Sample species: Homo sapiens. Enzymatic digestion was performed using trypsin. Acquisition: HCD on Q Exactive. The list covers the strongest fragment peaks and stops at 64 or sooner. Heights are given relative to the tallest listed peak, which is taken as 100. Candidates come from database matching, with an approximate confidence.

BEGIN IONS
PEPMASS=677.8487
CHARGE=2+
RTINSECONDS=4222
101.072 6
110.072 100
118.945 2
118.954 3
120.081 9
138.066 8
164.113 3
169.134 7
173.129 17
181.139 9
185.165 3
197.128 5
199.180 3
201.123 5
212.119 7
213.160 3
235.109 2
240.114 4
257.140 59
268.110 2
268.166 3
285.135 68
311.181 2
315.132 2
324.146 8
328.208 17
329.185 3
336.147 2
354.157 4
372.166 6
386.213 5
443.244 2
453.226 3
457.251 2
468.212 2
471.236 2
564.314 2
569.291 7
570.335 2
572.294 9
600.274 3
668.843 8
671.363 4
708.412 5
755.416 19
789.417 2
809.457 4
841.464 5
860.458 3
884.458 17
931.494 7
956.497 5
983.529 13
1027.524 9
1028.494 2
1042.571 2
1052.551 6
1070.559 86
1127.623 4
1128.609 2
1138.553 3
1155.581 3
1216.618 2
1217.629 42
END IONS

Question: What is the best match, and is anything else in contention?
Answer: HFSVEGQLEFR(+6) (very high)

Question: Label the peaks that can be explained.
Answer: 181.139 = y1, 328.208 = y2, 457.251 = y3, 570.335 = y4, 755.416 = y6, 884.458 = y7, 983.529 = y8, 1070.559 = y9, 1217.629 = y10, 285.135 = b2, 372.166 = b3, 471.236 = b4, 600.274 = b5, 164.113 = y1-17, 311.181 = y2-17, 1052.551 = y9-18, 354.157 = b3-18, 453.226 = b4-18, 257.140 = a2, 443.244 = a4, 668.843 = precursor-18^2+, 235.109 = int(FS), 315.132 = int(EGQ), 101.072 = Imm-Q, 110.072 = Imm-H, 120.081 = Imm-F

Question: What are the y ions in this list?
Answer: y1, y2, y3, y4, y6, y7, y8, y9 and y10.

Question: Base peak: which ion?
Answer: m/z 110.072 represents Imm-H, namely the immonium ion of histidine.

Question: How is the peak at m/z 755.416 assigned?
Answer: m/z 755.416 represents y6, namely the last 6 residues (GQLEFR), charge 1+.